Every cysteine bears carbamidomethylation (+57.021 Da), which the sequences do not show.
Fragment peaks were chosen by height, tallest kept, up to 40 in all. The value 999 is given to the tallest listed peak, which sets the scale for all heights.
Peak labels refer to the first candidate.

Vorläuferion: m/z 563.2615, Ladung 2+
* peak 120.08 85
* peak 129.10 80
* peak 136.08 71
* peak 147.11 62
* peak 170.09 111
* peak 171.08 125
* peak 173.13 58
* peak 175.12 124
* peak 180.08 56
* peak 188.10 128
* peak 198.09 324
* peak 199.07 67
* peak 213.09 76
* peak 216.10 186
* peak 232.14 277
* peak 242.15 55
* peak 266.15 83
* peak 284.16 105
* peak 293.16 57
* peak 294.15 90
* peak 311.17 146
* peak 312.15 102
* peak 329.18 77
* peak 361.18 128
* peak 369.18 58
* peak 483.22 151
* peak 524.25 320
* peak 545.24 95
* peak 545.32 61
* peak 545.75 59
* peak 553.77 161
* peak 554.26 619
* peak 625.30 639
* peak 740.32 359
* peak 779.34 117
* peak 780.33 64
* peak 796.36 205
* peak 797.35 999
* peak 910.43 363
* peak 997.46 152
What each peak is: [(175.12, "y1 +R"), (232.14, "y2 +G"), (361.18, "y3 +E"), (524.25, "y4 +Y"), (625.30, "y5 +T"), (740.32, "y6 +N[+0.9840]"), (797.35, "y7 +G"), (910.43, "y8 +I"), (997.46, "y9 +S"), (216.10, "b2 +QS"), (329.18, "b3 +I"), (779.34, "y7-H2O"), (198.09, "b2-H2O"), (199.07, "b2-NH3"), (311.17, "b3-H2O"), (312.15, "b3-NH3"), (369.18, "b4-NH3"), (483.22, "b5-H2O"), (188.10, "a2"), (554.26, "p-H2O++"), (136.08, "Imm-Y")]
Candidate: QSIGN[+0.9840]TYEGR [99%]
Formula: C46H72N14O19 | Calculated mass: 1124.5098 Da | Share of listed intensity explained: 76% | Source protein: Carboxypeptidase B (cpb1, F1QJN9) | Taxon: Danio rerio | Precursor neutral mass: 1124.508 Da | Order not shown by the fragments: none

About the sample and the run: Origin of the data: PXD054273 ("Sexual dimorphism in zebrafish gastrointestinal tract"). The sample under study is from Danio rerio. Sample conditions: material: gastrointestinal tract. The protease used was trypsin. Spectra from Q Exactive HF, fragmentation method HCD.